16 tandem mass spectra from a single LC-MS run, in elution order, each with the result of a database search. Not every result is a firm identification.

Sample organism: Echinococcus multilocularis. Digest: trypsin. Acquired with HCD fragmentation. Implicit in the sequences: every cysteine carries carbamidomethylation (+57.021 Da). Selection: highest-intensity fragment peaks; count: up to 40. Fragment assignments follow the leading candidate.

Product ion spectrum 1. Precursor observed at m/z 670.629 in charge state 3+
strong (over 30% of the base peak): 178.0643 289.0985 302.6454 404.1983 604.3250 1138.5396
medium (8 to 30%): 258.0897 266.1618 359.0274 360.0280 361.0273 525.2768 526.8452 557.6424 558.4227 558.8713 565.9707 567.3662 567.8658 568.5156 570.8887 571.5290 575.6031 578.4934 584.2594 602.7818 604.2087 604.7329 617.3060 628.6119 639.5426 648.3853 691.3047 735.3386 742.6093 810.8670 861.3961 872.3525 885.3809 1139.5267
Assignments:
y(3) +PCK: 404.1983
y(6) +GTE: 691.3047
y(8) +GH: 885.3809
y(11) +PGV: 1138.5396
y(15)++: 810.8670
y(16)++ +T: 861.3961
b(2) +CQ: 289.0985
b(7): 872.3525
Proposed peptide: CQTGCHKPGVGHGTEPCK - highly likely, 90%
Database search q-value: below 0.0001
Protein's organism: Echinococcus multilocularis
Residues whose order the peaks leave open: C1-Q2, G4-K7, P8-V10, G11-H12, G13-E15, P16-K18

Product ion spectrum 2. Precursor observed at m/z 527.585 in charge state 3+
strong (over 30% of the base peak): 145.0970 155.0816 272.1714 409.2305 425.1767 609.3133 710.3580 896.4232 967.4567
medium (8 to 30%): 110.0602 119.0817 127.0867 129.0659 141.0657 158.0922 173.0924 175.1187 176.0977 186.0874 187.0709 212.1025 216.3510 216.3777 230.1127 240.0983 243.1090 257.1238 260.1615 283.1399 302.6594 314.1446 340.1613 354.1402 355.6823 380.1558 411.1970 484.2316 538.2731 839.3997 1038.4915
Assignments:
y(1) +R: 175.1187
y(2) +P: 272.1714
y(3) +H: 409.2305
y(4) +E: 538.2731
y(5) +A: 609.3133
y(6) +T: 710.3580
y(6)++: 355.6823
y(7) +E: 839.3997
y(8) +G: 896.4232
y(9) +A: 967.4567
y(9)++: 484.2316
y(10) +A: 1038.4915
b(2) +AT: 173.0924
y(1)-NH3: 158.0922
b(2)-H2O: 155.0816
b(3)-H2O: 283.1399
b(4)-H2O: 340.1613
b(5)-H2O: 411.1970
a(2): 145.0970
int(GA): 129.0659
int(QG): 186.0874
int(GE): 187.0709
int(TQ-H2O): 212.1025
int(TQ): 230.1127
int(GAN): 243.1090
int(QGA): 257.1238
int(GANA): 314.1446
Proposed peptide: ATQGANAAGETAEHPR - almost certain, 99%
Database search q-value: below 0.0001
Protein's organism: Echinococcus multilocularis
Residues whose order the peaks leave open: A1-T2, Q3-N6

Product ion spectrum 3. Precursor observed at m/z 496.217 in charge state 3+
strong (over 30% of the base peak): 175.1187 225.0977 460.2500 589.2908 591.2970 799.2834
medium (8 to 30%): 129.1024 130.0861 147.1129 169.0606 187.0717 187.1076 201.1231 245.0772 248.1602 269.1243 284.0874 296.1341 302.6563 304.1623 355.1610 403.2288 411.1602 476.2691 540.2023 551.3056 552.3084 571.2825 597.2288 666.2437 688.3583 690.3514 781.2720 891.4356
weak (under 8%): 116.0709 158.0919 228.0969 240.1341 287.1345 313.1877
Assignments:
y(1) +R: 175.1187
y(2) +E: 304.1623
y(3) +V: 403.2288
y(4) +G: 460.2500
y(5) +E: 589.2908
y(6) +V: 688.3583
b(2) +SH: 225.0977
b(3) +A: 296.1341
b(4) +D: 411.1602
b(5) +E: 540.2023
b(6) +G: 597.2288
b(8) +SD: 799.2834
y(1)-NH3: 158.0919
y(2)-NH3: 287.1345
y(5)-H2O: 571.2825
b(7)-H2O: 666.2437
b(8)-H2O: 781.2720
int(AD): 187.0717
int(DE): 245.0772
Proposed peptide: SHADEGSDVEGVER - almost certain, 99%
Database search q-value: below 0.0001
Protein's organism: Echinococcus multilocularis
Residues whose order the peaks leave open: S1-H2, S7-D8

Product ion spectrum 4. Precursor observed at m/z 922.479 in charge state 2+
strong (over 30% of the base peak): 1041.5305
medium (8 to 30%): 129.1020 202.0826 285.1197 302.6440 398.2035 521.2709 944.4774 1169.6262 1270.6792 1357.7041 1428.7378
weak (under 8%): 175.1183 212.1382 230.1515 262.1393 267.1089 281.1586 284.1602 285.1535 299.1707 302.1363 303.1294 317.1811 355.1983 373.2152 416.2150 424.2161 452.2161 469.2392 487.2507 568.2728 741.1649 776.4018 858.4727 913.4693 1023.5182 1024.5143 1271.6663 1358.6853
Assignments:
y(1) +R: 175.1183
y(3) +PT: 373.2152
y(7): 776.4018
y(9) +PA: 944.4774
y(10) +P: 1041.5305
y(10)++: 521.2709
y(11) +K: 1169.6262
y(12) +T: 1270.6792
y(13) +S: 1357.7041
y(14) +A: 1428.7378
b(2) +NS: 202.0826
b(3) +T: 303.1294
b(4) +L: 416.2150
b(5) +A: 487.2507
y(10)-H2O: 1023.5182
y(10)-NH3: 1024.5143
b(3)-H2O: 285.1197
b(4)-H2O: 398.2035
b(5)-H2O: 469.2392
precursor-H2O++: 913.4693
int(TK-H2O): 212.1382
int(TK): 230.1515
int(STK-H2O): 299.1707
int(STK): 317.1811
int(PPASQS): 568.2728
Proposed peptide: NSTLASTKPPASQSTPTR - almost certain, 99%
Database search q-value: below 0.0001
Protein's organism: Echinococcus multilocularis
Residues whose order the peaks leave open: N1-S2, P10-A11, S12-T15, P16-T17

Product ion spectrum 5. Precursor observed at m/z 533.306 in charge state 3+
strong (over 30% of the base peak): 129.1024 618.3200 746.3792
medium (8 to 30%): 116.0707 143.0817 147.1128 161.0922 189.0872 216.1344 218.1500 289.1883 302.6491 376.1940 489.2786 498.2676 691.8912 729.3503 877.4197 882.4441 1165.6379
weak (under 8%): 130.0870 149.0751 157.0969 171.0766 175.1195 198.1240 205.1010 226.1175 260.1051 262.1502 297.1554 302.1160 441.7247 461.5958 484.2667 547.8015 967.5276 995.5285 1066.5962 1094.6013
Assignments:
y(1) +K: 147.1128
y(2) +A: 218.1500
y(3) +A: 289.1883
y(13)++: 691.8912
y(13)+++: 461.5958
b(2) +SK: 216.1344
b(3)++ +P: 157.0969
y(1)-H2O: 129.1024
y(1)-NH3: 130.0870
b(2)-H2O: 198.1240
Proposed peptide: SKPQAIRDSNIVAAK - highly likely, 90%
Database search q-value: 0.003
Protein's organism: Echinococcus multilocularis
Residues whose order the peaks leave open: S1-K2, Q4-V12
Likely also present: STMQELNSR (2+), giving y(1) 175.1195, b(2) 189.0872, y(2) 262.1502, y(3) 376.1940, y(4) 489.2786, y(5) 618.3200, y(6) 746.3792, y(7) 877.4197

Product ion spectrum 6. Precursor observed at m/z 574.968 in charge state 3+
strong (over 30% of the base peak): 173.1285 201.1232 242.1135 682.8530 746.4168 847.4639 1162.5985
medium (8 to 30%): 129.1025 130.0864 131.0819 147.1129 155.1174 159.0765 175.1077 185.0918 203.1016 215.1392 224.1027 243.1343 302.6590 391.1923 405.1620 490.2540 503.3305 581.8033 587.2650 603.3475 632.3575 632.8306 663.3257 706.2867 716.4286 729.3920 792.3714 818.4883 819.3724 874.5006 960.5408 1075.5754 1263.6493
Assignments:
y(1) +K: 147.1129
y(4) +SLR: 503.3305
y(6) +NE: 746.4168
y(7) +T: 847.4639
y(8) +L: 960.5408
y(9) +D: 1075.5754
y(10) +S: 1162.5985
y(10)++: 581.8033
y(11) +T: 1263.6493
y(12)++ +T: 682.8530
b(2) +AS: 159.0765
y(1)-H2O: 129.1025
y(1)-NH3: 130.0864
y(6)-NH3: 729.3920
b(3)-H2O: 242.1135
a(2): 131.0819
int(TV-CO): 173.1285
int(TT-CO): 175.1077
int(TT-H2O): 185.0918
int(TV): 201.1232
int(TT): 203.1016
int(LT): 215.1392
int(TTSD): 405.1620
Proposed peptide: ASTVTTSDLTNESLRK - almost certain, 99%
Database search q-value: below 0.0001
Protein's organism: Echinococcus multilocularis
Residues whose order the peaks leave open: A1-S2, T3-V4, N11-E12, S13-R15

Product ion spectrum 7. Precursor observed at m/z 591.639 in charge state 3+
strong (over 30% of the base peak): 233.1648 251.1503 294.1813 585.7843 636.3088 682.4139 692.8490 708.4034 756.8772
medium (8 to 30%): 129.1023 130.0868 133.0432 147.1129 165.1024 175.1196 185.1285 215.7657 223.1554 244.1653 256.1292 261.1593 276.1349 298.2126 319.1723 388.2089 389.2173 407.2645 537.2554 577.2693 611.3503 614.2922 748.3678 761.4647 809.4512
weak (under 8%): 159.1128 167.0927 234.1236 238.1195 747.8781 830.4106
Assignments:
y(1) +R: 175.1196
y(3) +SG: 319.1723
y(11)++: 537.2554
y(12)++ +P: 585.7843
y(13)++ +T: 636.3088
y(14)++ +L: 692.8490
y(15)++ +Q: 756.8772
y(16)++ +F: 830.4106
b(2) +IF: 261.1593
b(3) +Q: 389.2173
y(12)-NH3++: 577.2693
y(15)-H2O++: 747.8781
y(15)-NH3++: 748.3678
a(2): 233.1648
int(TPG-H2O): 238.1195
int(TPG): 256.1292
int(FQ): 276.1349
Proposed peptide: IFQLTPGNSPGRGESGR - almost certain, 99%
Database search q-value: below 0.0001
Protein's organism: Echinococcus multilocularis
Residues whose order the peaks leave open: G7-E14, S15-G16

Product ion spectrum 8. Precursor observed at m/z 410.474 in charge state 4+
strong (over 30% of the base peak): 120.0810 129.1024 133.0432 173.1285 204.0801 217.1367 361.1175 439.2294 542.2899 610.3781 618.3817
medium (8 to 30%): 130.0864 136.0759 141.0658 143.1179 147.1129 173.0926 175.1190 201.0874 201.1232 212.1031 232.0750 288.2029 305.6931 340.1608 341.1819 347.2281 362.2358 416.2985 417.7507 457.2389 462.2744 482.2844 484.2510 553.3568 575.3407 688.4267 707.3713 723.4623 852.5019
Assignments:
y(1) +K: 147.1129
y(3) +LR: 416.2985
y(4) +H: 553.3568
y(5) +G: 610.3781
y(5)++: 305.6931
y(6) +I: 723.4623
y(6)++: 362.2358
y(7) +E: 852.5019
y(8)++ +A: 462.2744
y(9)++ +C: 542.2899
b(6): 457.2389
y(1)-NH3: 130.0864
y(7)-H2O++: 417.7507
b(6)-H2O: 439.2294
a(2): 129.1024
int(CAE): 361.1175
C(cam) immonium: 133.0432
Proposed peptide: VGTAGAVCAEIGHLRK - almost certain, 99%
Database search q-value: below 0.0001
Protein's organism: Echinococcus multilocularis
Residues whose order the peaks leave open: V1-A6, L14-R15

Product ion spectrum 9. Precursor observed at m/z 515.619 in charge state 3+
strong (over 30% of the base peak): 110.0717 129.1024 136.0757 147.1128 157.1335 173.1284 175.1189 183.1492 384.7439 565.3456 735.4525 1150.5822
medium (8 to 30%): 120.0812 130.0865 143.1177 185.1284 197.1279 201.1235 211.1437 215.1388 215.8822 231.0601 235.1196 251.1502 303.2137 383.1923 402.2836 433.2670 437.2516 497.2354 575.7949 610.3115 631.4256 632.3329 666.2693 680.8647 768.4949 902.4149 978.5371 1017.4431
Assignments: no assignments
Proposed peptide: no confident match

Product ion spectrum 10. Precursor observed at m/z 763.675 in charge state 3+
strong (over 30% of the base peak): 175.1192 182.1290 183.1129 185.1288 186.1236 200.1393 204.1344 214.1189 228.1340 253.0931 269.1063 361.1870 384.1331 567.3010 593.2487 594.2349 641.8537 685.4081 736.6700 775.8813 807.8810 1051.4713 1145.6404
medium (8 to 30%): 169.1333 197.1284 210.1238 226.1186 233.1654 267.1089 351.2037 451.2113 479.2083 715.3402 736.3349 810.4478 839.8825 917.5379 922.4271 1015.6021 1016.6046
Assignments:
y(2) +GK: 204.1344
y(3) +F: 351.2037
y(14)++: 839.8825
b(2) +QV: 228.1340
y(2)-H2O: 186.1236
y(14)-CH4SO++: 807.8810
b(2)-H2O: 210.1238
b(4)-NH3: 479.2083
b(5)-H2O: 593.2487
b(5)-NH3: 594.2349
a(2): 200.1393
int(MHD): 384.1331
Proposed peptide: QVMHDPM(+15.99)AMRPFM(+15.99)GYNFGK - less likely, 25%; or QVMHDPMAM(+15.99)RPFM(+15.99)GYNFGK - less likely, 20%; or QVMHDPM(+15.99)AM(+15.99)RPFMGYNFGK - less likely, 10%
The site of the modification is ambiguous.

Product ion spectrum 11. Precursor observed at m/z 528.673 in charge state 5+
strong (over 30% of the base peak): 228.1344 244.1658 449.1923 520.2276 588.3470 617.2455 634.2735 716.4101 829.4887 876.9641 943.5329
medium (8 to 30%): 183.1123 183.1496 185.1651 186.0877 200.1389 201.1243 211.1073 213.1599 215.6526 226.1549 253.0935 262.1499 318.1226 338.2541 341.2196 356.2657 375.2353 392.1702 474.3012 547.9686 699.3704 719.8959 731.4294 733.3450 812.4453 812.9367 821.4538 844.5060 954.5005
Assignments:
y(3) +GCR: 392.1702
y(4) +G: 449.1923
y(5) +A: 520.2276
y(6) +N: 634.2735
y(7) +V: 733.3450
b(3) +KKV: 356.2657
b(13)++: 719.8959
b(14)++ +W: 812.9367
b(15)++ +Q: 876.9641
y(2)-NH3: 318.1226
y(6)-NH3: 617.2455
b(3)-H2O: 338.2541
int(AGG): 186.0877
Proposed peptide: KKVPFEMTIIHGGWQPGVNAGGCR - highly likely, 90%
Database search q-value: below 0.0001
Protein's organism: Echinococcus multilocularis
Residues whose order the peaks leave open: K1-V3, P4-G13, P16-G17, G22-R24

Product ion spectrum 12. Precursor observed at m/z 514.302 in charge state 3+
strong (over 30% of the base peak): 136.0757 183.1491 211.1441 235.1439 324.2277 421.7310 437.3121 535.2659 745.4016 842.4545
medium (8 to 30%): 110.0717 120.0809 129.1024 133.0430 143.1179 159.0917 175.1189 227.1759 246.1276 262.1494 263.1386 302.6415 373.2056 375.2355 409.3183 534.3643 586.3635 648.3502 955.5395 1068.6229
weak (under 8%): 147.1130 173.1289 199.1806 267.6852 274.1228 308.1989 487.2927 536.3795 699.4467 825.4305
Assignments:
y(1) +R: 175.1189
y(2) +S: 262.1494
y(3) +L: 375.2355
y(4) +C: 535.2659
y(5) +L: 648.3502
y(6) +P: 745.4016
y(6)++: 373.2056
y(7) +P: 842.4545
y(7)++: 421.7310
y(8) +L: 955.5395
y(9) +L: 1068.6229
b(2) +VY: 263.1386
b(5) +PIL: 586.3635
b(6) +L: 699.4467
y(7)-NH3: 825.4305
a(2): 235.1439
int(PI-CO): 183.1491
int(IL-CO): 199.1806
int(PI): 211.1441
int(IL): 227.1759
int(LC-CO): 246.1276
int(LC): 274.1228
int(LPP): 308.1989
int(PIL): 324.2277
int(PILL): 437.3121
int(YPIL): 487.2927
int(PILLP): 534.3643
C(cam) immonium: 133.0430
Y immonium: 136.0757
Proposed peptide: VYPILLPPLCLSR - almost certain, 99%
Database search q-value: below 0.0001
Protein's organism: Echinococcus multilocularis
Residues whose order the peaks leave open: V1-Y2, P3-I4

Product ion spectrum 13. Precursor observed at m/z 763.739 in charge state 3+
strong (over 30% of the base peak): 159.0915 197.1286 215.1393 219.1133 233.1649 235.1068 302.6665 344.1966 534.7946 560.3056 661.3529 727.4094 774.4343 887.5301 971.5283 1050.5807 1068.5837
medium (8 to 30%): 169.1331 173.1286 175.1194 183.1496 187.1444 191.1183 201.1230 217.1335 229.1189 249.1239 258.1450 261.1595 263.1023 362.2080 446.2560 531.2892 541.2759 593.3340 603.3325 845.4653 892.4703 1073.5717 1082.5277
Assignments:
y(5): 603.3325
y(7) +EL: 845.4653
y(9) +EV: 1073.5717
Proposed peptide: QTIPHYYLTVEVELDEVLK - about even, 60%
Likely also present: LTFLYLITGNLEK (2+), giving b(2) 215.1393, b(3) 362.2080, y(5) 560.3056, y(6) 661.3529, y(7) 774.4343, y(9) 1050.5807

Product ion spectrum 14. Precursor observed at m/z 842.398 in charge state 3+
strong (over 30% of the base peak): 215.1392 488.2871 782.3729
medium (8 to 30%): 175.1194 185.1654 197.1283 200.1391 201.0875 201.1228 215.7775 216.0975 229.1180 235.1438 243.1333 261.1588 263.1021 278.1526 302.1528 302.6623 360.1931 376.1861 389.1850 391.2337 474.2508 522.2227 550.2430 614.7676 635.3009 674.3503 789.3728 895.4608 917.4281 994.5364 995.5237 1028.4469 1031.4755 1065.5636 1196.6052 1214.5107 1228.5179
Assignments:
y(2) +MK: 278.1526
y(4) +DE: 522.2227
y(5) +L: 635.3009
y(6) +F: 782.3729
y(7) +L: 895.4608
y(8) +V: 994.5364
y(9) +A: 1065.5636
b(12): 1214.5107
y(3)-H2O: 389.1850
int(FLD): 376.1861
Proposed peptide: SGHPTSCSSIAEVM(+15.99)AVLFLDEMK - highly likely, 90%
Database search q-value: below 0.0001
Residues whose order the peaks leave open: S1-E12, V13-M14, D20-E21, M22-K23

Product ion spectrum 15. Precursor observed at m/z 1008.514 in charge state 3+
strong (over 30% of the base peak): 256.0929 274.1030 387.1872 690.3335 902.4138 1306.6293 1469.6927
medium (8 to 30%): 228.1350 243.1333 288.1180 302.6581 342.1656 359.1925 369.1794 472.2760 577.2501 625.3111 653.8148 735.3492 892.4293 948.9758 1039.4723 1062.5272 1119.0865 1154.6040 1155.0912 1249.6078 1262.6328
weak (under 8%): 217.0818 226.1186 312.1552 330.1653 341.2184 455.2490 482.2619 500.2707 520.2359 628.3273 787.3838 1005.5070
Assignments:
y(5): 577.2501
y(6) +I: 690.3335
y(8) +PD: 902.4138
y(9) +H: 1039.4723
y(11) +PL: 1249.6078
y(11)++: 625.3111
y(12) +G: 1306.6293
y(12)++: 653.8148
y(13) +Y: 1469.6927
y(13)++: 735.3492
y(16)++ +NTV: 892.4293
y(17)++ +L: 948.9758
y(18)++ +L: 1005.5070
y(19)++ +N: 1062.5272
y(20)++ +L: 1119.0865
y(21)++ +A: 1154.6040
y(23)++ +SE: 1262.6328
b(3) +GSE: 274.1030
b(4) +L: 387.1872
b(5) +I: 500.2707
b(8) +SEA: 787.3838
b(3)-H2O: 256.0929
b(4)-H2O: 369.1794
b(5)-H2O: 482.2619
a(4): 359.1925
a(5): 472.2760
int(SE): 217.0818
int(LN): 228.1350
int(EL): 243.1333
int(SEA): 288.1180
int(SEL-H2O): 312.1552
int(SEL): 330.1653
int(LNL): 341.2184
Proposed peptide: GSELISEALNLLNTVYGPLHPDIGACNR - almost certain, 99%
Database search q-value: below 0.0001
Protein's organism: Echinococcus multilocularis
Residues whose order the peaks leave open: G1-E3, S6-E7, N13-V15, P18-L19, P21-D22, G24-R28

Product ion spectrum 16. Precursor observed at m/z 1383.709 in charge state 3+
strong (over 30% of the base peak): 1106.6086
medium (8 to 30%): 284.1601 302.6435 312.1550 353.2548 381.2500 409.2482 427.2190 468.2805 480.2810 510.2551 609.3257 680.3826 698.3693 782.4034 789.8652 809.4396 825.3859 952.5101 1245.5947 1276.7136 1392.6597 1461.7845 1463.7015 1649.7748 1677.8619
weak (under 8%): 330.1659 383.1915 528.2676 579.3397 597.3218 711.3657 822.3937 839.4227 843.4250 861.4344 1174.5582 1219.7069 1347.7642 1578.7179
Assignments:
y(3) +YVK: 409.2482
y(4) +A: 480.2810
y(5) +V: 579.3397
y(7) +ET: 809.4396
y(10) +PSI: 1106.6086
y(11) +L: 1219.7069
y(12) +G: 1276.7136
y(13) +A: 1347.7642
y(14) +N: 1461.7845
y(16) +SE: 1677.8619
y(16)++: 839.4227
b(10): 1174.5582
b(11) +A: 1245.5947
b(12) +F: 1392.6597
b(13) +A: 1463.7015
b(14) +D: 1578.7179
b(14)++: 789.8652
b(15) +A: 1649.7748
b(15)++: 825.3859
b(3)-H2O: 284.1601
int(LES-H2O): 312.1550
int(LES): 330.1659
int(IPVA): 381.2500
int(ESIP): 427.2190
int(PVALS): 468.2805
int(PSIET): 528.2676
int(PVALSE): 597.3218
Proposed peptide: ISTIEQYAMHAFADALESIPVALSENAGLPSIETVAYVK - highly likely, 90%
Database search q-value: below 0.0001
Protein's organism: Echinococcus multilocularis
Residues whose order the peaks leave open: I1-H10, L16-L23, S24-E25, P30-I32, E33-T34, Y37-K39